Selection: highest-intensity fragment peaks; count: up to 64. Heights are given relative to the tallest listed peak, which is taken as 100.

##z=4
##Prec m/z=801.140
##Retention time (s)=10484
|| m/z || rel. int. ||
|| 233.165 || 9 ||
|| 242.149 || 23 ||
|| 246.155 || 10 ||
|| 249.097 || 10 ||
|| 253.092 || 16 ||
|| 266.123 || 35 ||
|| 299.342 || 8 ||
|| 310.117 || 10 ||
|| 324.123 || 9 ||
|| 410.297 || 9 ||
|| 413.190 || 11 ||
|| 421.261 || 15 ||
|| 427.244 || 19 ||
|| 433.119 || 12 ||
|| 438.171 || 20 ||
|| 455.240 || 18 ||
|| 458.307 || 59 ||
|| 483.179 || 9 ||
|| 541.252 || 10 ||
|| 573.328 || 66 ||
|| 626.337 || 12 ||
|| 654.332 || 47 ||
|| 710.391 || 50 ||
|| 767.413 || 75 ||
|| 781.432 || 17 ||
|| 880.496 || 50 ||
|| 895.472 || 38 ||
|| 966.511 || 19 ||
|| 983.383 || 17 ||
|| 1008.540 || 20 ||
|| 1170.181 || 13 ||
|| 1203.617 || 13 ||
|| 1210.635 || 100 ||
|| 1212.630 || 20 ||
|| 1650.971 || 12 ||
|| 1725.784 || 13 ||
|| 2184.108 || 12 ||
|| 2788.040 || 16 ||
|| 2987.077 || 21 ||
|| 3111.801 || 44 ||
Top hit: LFGHAQLIQSDDDIGDHQ(deam)PFANAHDVLAR (prob. 30%); or LFGHAQLIQSDDDIGDHQPFANAHDVLAR isolated at M+1 (prob. 30%); or LFGHAQLIQ(deam)SDDDIGDHQPFANAHDVLAR (prob. 25%)
Protein's organism: Homo sapiens | Precursor neutral mass: 3200.531 Da
Fragment annotation for the leading candidate: 246.155 y2 | 458.307 y4 | 573.328 y5 | 710.391 y6 | 781.432 y7 | 895.472 y8 | 966.511 y9 | 455.240 b4 | 654.332 b6 | 767.413 b7 | 880.496 b8 | 1210.635 b11 | 1725.784 b16 | 233.165 a2 | 427.244 a4 | 626.337 a6 | 242.149 int. QL | 253.092 int. DH | 266.123 int. GHA | 413.190 int. FGHA | 433.119 int. SDDD | 438.171 int. NAHD

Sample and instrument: Organism: Homo sapiens. Experimental condition: method: SILAC spike-in standard, Q Exactive LC-MS/MS. The proteins were cleaved with trypsin. Fragmentation was carried out by HCD.